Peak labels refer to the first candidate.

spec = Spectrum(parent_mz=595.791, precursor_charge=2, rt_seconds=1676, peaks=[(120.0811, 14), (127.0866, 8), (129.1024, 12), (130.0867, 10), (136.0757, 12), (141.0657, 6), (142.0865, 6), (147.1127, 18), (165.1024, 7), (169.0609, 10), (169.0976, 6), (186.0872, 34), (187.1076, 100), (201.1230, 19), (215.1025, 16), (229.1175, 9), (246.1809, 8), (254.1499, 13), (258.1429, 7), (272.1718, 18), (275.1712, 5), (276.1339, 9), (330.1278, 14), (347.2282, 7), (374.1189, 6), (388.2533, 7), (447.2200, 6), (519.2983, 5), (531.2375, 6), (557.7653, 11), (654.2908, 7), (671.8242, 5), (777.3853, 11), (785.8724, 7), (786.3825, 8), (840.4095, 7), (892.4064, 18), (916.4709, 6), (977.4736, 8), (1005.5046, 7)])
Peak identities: 129.10 -> y1-18, 130.09 -> y1-17, 147.11 -> y1, 169.06 -> b2-17, 186.09 -> b2, 258.14 -> y2-17, 275.17 -> y2, 374.12 -> internal DEE, 388.25 -> y3, 519.30 -> y4, 777.39 -> y6, 892.41 -> y7, 1005.50 -> y8
Candidates:
  ANIDEEMLQK (prob. 0.99)
Modifications: none
Formula: C49H83N13O19S
Theoretical neutral mass: 1189.5649 Da
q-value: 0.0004
Species: Homo sapiens
Peptide ends: one end was not made by the enzyme
Stretches of unproven order: A1-N2

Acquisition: Biological source: Homo sapiens. Sample details: strain: HBMEC (human brain microvascular endothelial cells). The proteins were cleaved with trypsin. Spectra from Q Exactive HF, fragmentation method HCD.